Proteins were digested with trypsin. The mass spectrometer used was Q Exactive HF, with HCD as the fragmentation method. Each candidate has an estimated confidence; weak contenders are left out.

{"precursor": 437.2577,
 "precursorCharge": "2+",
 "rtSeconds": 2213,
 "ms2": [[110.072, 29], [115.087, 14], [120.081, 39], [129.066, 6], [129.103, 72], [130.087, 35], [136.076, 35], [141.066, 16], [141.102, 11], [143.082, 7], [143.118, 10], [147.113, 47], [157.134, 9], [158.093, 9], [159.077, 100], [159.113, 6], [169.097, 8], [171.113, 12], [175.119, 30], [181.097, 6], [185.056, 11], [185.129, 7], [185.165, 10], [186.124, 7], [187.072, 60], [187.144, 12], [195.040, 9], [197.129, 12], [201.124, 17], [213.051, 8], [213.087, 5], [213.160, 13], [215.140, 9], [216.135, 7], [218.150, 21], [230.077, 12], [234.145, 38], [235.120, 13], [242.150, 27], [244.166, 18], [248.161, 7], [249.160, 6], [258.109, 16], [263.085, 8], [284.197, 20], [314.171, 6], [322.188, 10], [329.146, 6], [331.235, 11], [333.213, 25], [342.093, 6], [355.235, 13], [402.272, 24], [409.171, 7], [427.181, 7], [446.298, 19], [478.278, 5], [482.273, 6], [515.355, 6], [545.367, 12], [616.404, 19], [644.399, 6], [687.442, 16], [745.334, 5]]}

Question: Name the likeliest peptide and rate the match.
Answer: DAAAVLVSK (almost certain)

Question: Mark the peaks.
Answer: y1-H2O (129.103), y1-NH3 (130.087), y1 (147.113), a2 (159.077), b2 (187.072), y4-NH3^2+ (215.140), y2-H2O (216.135), y2 (234.145), internal AAV (242.150), b3 (258.109), internal AVL (284.197), b4 (329.146), y3 (333.213), internal AAVL (355.235), y4 (446.298), y5 (545.367), y6 (616.404), y7 (687.442)